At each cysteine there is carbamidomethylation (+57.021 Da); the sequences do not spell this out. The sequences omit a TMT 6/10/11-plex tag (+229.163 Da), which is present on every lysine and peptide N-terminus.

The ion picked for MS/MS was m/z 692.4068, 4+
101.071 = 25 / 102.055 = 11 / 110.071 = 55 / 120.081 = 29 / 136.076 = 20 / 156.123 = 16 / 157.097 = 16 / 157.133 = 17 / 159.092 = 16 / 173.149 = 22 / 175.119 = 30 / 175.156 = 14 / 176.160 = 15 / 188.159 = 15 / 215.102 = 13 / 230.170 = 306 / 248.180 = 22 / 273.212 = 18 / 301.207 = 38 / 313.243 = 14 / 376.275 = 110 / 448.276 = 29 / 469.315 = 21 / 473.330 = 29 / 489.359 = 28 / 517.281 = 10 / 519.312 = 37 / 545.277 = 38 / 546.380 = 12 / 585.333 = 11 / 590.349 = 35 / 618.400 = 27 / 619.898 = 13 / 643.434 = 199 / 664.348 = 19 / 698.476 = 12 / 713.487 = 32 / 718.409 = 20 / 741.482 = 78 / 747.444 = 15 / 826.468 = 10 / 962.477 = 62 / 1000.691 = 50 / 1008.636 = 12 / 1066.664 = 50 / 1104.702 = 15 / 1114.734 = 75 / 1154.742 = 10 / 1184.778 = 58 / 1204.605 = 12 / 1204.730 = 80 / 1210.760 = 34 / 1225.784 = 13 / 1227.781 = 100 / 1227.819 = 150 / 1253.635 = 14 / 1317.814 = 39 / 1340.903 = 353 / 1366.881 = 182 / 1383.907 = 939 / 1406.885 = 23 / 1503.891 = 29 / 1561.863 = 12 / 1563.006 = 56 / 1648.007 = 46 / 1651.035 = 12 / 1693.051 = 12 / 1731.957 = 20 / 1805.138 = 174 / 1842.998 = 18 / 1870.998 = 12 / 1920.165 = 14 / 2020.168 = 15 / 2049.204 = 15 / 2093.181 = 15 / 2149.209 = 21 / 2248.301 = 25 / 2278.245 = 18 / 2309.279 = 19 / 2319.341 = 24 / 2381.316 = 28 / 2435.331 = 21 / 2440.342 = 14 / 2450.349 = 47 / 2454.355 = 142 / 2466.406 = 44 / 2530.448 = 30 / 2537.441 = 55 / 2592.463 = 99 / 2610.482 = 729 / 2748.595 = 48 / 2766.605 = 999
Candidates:
1. AFAAQEDLEKTKEELK (fairly confident, 90%)
Mods: only the fixed ones; Formula: C113[13C]16H212N24[15N]4O37; Precursor error: -0.2 ppm; Protein match: Radixin (RDX, P35241); Position in protein: 449-464; Order not shown by the fragments: L8-E9
Fragment matches: precursor (2766.605) | tag ion (230.170) | y9 (1805.138) | y1 (376.275) | b7 (962.477) | y7 (1563.006) | y15 (2466.406) | b1 (301.207) | b3 (519.312) | b4 (590.349) | imm F (120.081) | b2 (448.276) | y2 (489.359) | y3 (618.400) | y13 (2248.301) | imm Q (101.071) | y14 (2319.341) | b13 (2149.209) | b5 (718.409) | a1 (273.212) | b14 (2278.245) | y5 (1104.702) | b12 (2020.168) | y4 (747.444) | y11 (2049.204) | y10 (1920.165) | b10 (1561.863) | b9 (1204.605) | imm E (102.055)

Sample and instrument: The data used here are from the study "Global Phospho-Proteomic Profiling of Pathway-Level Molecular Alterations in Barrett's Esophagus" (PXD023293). Organism(s): Homo sapiens. Experimental condition: material: esophageal biopsy; multiplexed: Barrett's esophagus, paired adjacent normal and non-Barrett's control biopsies. Digestion: trypsin. The experiment used Q Exactive HF-X as its mass spectrometer. Fragment peaks have been charge-reduced to 1+ wherever their charge could be determined.